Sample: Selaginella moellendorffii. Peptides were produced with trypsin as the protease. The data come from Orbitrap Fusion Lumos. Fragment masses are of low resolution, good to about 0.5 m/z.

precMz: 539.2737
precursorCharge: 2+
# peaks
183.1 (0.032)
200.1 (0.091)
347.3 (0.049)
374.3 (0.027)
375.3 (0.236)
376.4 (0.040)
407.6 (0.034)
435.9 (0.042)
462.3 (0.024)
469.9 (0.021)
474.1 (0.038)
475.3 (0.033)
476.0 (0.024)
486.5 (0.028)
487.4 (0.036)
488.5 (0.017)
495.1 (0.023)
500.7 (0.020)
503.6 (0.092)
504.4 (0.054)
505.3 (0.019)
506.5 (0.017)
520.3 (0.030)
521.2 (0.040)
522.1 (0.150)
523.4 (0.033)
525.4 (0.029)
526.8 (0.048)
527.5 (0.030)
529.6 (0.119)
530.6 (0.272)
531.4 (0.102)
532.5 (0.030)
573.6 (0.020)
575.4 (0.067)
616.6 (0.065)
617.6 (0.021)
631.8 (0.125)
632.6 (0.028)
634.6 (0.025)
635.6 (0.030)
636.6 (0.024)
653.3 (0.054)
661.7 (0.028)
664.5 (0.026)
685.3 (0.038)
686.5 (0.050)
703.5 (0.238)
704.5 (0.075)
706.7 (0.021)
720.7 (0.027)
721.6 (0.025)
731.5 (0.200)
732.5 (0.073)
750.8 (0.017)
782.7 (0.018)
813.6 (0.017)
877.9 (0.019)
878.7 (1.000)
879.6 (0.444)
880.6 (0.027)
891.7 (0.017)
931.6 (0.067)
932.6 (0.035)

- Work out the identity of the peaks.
  y3 +PMK = 375.3; y4 +Q = 503.6; y5 +L = 616.6; y6 +D = 731.5; y7 +F = 878.7; b2 +AQ = 200.1; b3 +F = 347.3; b4 +D = 462.3; b5 +L = 575.4; b6 +Q = 703.5; b8 +PM = 931.6; b2-NH3 = 183.1; b6-NH3 = 686.5; precursor-H2O^2 = 530.6; y3+i = 376.4; y5+i = 617.6; b6+i = 704.5; y6+i = 732.5; y7+i = 879.6; b8+i = 932.6

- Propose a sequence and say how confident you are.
  AQFDLQPMK
P(correct): 99%

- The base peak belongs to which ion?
  The annotation at m/z 878.7 is y7, which stands for the last 7 residues (FDLQPMK), charge 1+.

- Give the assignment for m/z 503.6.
  Identity of m/z 503.6: y4 - the last 4 residues (QPMK), charge 1+.

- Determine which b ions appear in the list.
  b2, b3, b4, b5, b6 and b8.

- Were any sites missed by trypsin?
  Count: 0.